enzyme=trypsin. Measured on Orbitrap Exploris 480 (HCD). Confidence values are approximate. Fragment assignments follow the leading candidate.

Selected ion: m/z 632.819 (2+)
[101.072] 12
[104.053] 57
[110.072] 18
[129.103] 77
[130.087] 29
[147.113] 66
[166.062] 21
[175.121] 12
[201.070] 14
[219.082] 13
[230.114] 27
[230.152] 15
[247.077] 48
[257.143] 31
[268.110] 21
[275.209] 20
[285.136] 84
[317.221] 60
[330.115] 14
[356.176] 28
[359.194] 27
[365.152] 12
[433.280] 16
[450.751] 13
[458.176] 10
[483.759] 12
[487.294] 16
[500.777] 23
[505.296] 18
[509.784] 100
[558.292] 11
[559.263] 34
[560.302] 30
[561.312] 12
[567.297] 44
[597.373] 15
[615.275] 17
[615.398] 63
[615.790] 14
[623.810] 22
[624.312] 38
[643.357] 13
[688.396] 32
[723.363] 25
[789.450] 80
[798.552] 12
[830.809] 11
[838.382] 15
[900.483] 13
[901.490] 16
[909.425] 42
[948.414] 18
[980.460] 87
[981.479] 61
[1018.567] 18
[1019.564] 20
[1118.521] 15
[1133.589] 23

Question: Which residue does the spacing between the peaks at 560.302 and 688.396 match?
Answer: The residue mass of lysine (K) is 128.095, which matches the gap of 128.094.

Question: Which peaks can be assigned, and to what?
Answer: 147.113 (y1); 317.221 (y3); 560.302 (y5); 688.396 (y6); 789.450 (y7); 1018.567 (y9); 509.784 (y9²⁺); 1133.589 (y10); 567.297 (y10²⁺); 247.077 (b2); 948.414 (b8); 1118.521 (b10); 129.103 (y1-H2O); 130.087 (y1-NH3); 900.483 (y8-NH3); 450.751 (y8-NH3²⁺); 500.777 (y9-H2O²⁺); 558.292 (y10-H2O²⁺); 330.115 (b3-H2O); 458.176 (b4-H2O); 219.082 (a2); 623.810 (precursor-H2O²⁺); 624.312 (precursor-NH3²⁺); 230.114 (int TQ); 230.152 (int TK); 101.072 (imm(Q)); 104.053 (imm(M)); 1019.564 (y9 iso1)

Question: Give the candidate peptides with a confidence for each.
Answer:
- MDTQTKQDGLK - 0.99
Further peaks fit a co-eluting peptide: FHAADAENPHR (2+), giving 175.121 (y1); 285.136 (b2); 356.176 (b3); 838.382 (y7); 909.425 (y8); 980.460 (y9)